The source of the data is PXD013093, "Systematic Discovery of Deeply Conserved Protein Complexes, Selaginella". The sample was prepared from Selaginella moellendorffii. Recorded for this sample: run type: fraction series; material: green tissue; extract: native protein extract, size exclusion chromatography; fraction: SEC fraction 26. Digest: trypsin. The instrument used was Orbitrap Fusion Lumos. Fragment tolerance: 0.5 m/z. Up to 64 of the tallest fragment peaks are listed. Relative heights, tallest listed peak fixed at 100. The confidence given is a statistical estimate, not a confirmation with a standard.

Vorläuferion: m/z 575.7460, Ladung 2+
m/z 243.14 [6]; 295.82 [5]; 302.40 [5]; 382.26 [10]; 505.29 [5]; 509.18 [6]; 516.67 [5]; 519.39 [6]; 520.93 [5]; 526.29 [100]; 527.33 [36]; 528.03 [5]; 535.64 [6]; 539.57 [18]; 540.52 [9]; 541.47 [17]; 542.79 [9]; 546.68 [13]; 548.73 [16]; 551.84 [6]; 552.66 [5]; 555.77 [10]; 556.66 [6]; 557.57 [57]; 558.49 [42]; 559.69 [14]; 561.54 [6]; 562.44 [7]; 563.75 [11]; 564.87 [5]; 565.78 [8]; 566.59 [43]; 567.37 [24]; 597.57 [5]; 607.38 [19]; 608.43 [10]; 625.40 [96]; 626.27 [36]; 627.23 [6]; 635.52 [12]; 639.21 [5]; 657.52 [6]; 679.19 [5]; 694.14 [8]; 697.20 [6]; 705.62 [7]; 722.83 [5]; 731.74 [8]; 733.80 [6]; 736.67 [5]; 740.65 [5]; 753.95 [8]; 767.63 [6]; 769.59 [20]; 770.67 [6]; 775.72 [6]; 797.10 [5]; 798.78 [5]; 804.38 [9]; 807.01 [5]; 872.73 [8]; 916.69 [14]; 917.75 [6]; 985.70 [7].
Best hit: SFFGWN(deam)GSTF, very likely, 95%
Modified residues: deamidation on N6; Elemental formula: C56H67N11O16; Calculated monoisotopic mass: 1149.4767 Da; Error: +0.6 ppm; Share of listed intensity explained: 39%; Bonds covered: 2 of 9; Source protein: L-dopachrome isomerase (SELMODRAFT_147673, D8QR97); Protein positions: 106-115; Species: Selaginella moellendorffii; Neutral mass: 1149.477 Da
Assignments: 526.29 -> y5, 382.26 -> b3, 625.40 -> b5, 607.38 -> b5-H2O, 566.59 -> parent-H2O²⁺, 527.33 -> y5 M+1, 626.27 -> b5 M+1